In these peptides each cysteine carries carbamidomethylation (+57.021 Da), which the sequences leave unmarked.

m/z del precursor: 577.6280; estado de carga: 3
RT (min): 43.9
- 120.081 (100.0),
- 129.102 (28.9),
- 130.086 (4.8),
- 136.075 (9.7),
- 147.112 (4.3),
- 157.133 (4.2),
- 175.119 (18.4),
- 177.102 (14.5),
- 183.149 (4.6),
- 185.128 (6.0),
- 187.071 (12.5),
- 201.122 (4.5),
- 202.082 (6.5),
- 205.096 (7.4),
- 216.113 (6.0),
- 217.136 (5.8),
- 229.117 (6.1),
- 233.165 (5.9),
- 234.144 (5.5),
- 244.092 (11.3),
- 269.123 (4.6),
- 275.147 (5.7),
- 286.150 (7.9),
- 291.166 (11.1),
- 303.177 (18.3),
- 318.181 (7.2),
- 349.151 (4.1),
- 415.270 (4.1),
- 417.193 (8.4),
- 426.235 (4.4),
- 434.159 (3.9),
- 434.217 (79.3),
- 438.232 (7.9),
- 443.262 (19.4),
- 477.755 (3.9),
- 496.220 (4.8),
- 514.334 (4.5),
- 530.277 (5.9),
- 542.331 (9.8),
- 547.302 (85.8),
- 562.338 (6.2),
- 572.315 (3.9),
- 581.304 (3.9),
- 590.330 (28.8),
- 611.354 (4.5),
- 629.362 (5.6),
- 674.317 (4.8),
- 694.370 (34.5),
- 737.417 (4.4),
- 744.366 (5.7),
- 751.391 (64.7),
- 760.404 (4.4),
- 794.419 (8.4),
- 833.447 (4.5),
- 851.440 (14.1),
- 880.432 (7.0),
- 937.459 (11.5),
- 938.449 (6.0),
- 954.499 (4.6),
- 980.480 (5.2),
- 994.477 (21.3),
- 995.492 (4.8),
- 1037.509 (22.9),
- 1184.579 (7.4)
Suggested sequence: KLGSGFFGGEGFIMQR (confident)
Formula: C79H119N21O21S; Monoisotopic mass: 1729.8610 Da; Share of listed intensity explained: 75%; Bond coverage: 11 of 15; Protein: TIGR00266 family protein (HMP0721_0208, E6MDX5); Protein's organism: Pseudoramibacter alactolyticus; Order not shown by the fragments: K1-G5
Fragment assignments: 120.081 is imm(F), 175.119 is y1, 177.102 is int(GF-CO), 187.071 is int(GE), 202.082 is int(GSG), 205.096 is int(GF), 244.092 is int(GGE), 286.150 is y2-NH3, 303.177 is y2, 318.181 is int(GFI), 349.151 is int(GSGF), 417.193 is y3-NH3, 426.235 is b5-NH3, 434.217 is y3, 443.262 is b5, 530.277 is y4-NH3, 547.302 is y4, 562.338 is a6, 572.315 is b6-H2O, 590.330 is b6, 694.370 is y5, 751.391 is y6, 794.419 is b8, 851.440 is b9, 880.432 is y7, 937.459 is y8, 980.480 is b10, 994.477 is y9, 1037.509 is b11, 1184.579 is b12

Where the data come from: The study covers Anaerostipes caccae and Pseudoramibacter alactolyticus. Recorded for this sample: material: cells; time: mid-exponential phase. Proteins were cut into peptides with trypsin. Acquisition details: instrument Q Exactive, fragmentation HCD.